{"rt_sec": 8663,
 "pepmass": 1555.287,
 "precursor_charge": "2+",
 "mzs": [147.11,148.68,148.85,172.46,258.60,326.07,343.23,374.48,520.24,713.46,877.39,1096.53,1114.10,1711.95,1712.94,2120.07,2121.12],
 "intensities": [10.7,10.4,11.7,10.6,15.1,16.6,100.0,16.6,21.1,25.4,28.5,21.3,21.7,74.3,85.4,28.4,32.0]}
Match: LSDFGIEDINYMGVGVEDEVTLAVTVPVK
Estimated probability: 0.90
PTMs: none; Molecular formula: C139H221N31O47S; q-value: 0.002; From protein: Lipid/polyisoprenoid-binding YceI-like domain-containing protein (B9G79_06610, A0A1Z3N771); Location: 131-159; Order taken from the database: L1-G5, I6-D8, N10-M12, G13-L22, A23-V26, P27-V28
Fragment ions: {"y_1": 147.11, "y_3": 343.23, "y_7": 713.46, "y_17": 1711.95, "y_20": 2120.07, "b_5": 520.24, "b_8": 877.39, "y_17 M+1": 1712.94}

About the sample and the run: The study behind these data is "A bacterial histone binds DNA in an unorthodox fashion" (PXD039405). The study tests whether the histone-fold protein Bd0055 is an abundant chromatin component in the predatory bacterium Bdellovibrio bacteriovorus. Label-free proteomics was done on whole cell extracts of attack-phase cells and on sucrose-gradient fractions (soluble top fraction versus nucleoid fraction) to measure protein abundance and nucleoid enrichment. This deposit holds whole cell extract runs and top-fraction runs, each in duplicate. Conditions of this sample: organism: Bdellovibrio bacteriovorus; material: cells; extract: whole cell extract; method: Q Exactive, HCD, 120 min gradient. Proteins were digested with trypsin. Fragmentation method: HCD.